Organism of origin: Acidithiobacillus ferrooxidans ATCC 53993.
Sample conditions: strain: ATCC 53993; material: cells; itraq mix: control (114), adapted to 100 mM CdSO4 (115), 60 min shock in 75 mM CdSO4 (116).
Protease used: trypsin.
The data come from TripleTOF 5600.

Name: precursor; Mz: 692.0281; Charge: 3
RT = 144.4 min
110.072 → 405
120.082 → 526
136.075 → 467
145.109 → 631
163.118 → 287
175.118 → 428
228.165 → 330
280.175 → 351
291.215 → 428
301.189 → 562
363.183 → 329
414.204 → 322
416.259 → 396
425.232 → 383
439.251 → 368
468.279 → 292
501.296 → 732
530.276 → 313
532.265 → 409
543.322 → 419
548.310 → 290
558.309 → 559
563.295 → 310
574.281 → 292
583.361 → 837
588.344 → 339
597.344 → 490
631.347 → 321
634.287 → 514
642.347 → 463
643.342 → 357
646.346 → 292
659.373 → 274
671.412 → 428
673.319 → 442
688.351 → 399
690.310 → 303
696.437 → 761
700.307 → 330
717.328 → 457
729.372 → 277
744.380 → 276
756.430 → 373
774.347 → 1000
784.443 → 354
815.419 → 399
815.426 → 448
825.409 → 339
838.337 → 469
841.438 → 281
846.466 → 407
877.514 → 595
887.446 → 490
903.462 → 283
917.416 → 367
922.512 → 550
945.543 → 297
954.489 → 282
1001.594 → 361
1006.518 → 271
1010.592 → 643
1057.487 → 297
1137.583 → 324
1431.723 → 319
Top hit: (itraq4)-LLPDIEQGLLGM(ox)SAGEDR (90%)
Mods: an iTRAQ 4-plex tag on the N-terminus and oxidation on M12
Precursor mass error: +4.4 ppm
Matched intensity: 14%
Cleavages seen: 5 of 17
Annotation:
110.072 → 405 <?>
120.082 → 526 <?>
136.075 → 467 <?>
145.109 → 631 <tag ion>
163.118 → 287 <?>
175.118 → 428 <y_1+>
228.165 → 330 <?>
280.175 → 351 <?>
291.215 → 428 <?>
301.189 → 562 <?>
363.183 → 329 <?>
414.204 → 322 <?>
416.259 → 396 <?>
425.232 → 383 <?>
439.251 → 368 <?>
468.279 → 292 <?>
501.296 → 732 <?>
530.276 → 313 <?>
532.265 → 409 <?>
543.322 → 419 <?>
548.310 → 290 <?>
558.309 → 559 <?>
563.295 → 310 <?>
574.281 → 292 <?>
583.361 → 837 <b_4+>
588.344 → 339 <?>
597.344 → 490 <?>
631.347 → 321 <?>
634.287 → 514 <y_6+>
642.347 → 463 <?>
643.342 → 357 <?>
646.346 → 292 <?>
659.373 → 274 <?>
671.412 → 428 <?>
673.319 → 442 <?>
688.351 → 399 <?>
690.310 → 303 <?>
696.437 → 761 <b_5+>
700.307 → 330 <?>
717.328 → 457 <?>
729.372 → 277 <?>
744.380 → 276 <?>
756.430 → 373 <?>
774.347 → 1000 <?>
784.443 → 354 <?>
815.419 → 399 <?>
815.426 → 448 <?>
825.409 → 339 <?>
838.337 → 469 <y_8+>
841.438 → 281 <?>
846.466 → 407 <?>
877.514 → 595 <?>
887.446 → 490 <?>
903.462 → 283 <?>
917.416 → 367 <?>
922.512 → 550 <?>
945.543 → 297 <?>
954.489 → 282 <?>
1001.594 → 361 <?>
1006.518 → 271 <?>
1010.592 → 643 <?>
1057.487 → 297 <?>
1137.583 → 324 <?>
1431.723 → 319 <?>